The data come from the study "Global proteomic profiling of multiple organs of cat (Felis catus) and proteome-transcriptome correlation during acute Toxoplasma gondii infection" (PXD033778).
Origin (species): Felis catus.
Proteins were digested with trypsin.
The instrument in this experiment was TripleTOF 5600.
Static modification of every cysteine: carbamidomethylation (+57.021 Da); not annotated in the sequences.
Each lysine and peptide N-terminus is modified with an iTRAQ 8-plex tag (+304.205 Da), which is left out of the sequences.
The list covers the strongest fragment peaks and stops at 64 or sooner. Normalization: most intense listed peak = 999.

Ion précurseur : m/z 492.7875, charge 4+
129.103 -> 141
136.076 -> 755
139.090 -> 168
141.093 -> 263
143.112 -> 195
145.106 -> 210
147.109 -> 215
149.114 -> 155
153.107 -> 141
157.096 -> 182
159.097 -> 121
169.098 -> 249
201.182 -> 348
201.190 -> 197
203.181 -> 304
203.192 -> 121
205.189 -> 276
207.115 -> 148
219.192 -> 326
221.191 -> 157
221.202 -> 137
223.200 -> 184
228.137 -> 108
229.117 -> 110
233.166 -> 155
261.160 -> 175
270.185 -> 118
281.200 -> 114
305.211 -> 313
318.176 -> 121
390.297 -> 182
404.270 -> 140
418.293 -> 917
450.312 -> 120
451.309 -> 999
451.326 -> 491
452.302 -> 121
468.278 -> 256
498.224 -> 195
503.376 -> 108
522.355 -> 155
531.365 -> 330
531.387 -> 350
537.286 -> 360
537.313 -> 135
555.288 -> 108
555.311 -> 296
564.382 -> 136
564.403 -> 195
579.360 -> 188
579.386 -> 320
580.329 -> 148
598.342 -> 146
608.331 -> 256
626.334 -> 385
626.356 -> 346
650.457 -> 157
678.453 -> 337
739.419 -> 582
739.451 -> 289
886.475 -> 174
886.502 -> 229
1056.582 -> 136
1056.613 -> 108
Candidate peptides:
- YSALFLGVAYGAK - firm
Formula: C80[13C]14H146N20[15N]2O23 | Backbone bonds with an ion: 9 of 12 | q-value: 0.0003 | From protein: ATP synthase F(0) complex subunit e, mitochondrial (A0ABI7VV31) | Residues: 200-212 | Protein's organism: Felis catus | Order not shown by the fragments: L6-G7, V8-Y10
Fragment matches: 136.08 imm. Y, 228.14 internal GVA, 270.19 internal LGV, 451.33 y1, 468.28 b1, 522.36 y2, 555.31 b2, 579.39 y3, 598.34 a3, 608.33 b3-H2O, 626.33 b3, 739.42 b4, 886.50 b5, 1056.61 b7